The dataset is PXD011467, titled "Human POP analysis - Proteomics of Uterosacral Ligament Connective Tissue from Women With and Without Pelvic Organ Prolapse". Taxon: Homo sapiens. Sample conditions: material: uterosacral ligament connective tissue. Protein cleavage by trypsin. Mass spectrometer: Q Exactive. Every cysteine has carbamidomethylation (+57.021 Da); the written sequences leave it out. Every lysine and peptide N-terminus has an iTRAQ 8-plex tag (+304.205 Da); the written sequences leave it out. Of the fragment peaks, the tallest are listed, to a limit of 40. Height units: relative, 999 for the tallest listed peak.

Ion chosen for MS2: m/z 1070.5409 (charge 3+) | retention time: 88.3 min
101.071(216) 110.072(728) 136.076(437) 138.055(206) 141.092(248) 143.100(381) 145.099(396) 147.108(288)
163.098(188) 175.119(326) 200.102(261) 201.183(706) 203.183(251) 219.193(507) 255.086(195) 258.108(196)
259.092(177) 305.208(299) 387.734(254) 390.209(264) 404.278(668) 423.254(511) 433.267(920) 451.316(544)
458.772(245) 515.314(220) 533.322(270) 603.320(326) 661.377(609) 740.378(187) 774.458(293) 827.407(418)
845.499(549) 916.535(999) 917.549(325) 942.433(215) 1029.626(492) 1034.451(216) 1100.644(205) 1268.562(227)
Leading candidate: VEQIAAIAQELNELDYYDSHNVNTR
Confidence: 99%
Molecular formula: C132[13C]7H217N38[15N]O48 | Backbone bonds with an ion: 15 of 24 | Protein's organism: Homo sapiens | Measured neutral mass: 3208.601 Da
Fragment ions: 101.071: imm Q, 110.072: imm H, 136.076: imm Y, 175.119: y1, 200.102: internal AQ, 258.108: internal EQ, 305.208: whole tag, 390.209: y3, 404.278: b1, 515.314: b2-H2O, 533.322: b2, 603.320: y5, 661.377: b3, 740.378: y6, 774.458: b4, 827.407: y7, 845.499: b5, 916.535: b6, 942.433: y8, 1029.626: b7, 1100.644: b8, 1268.562: y10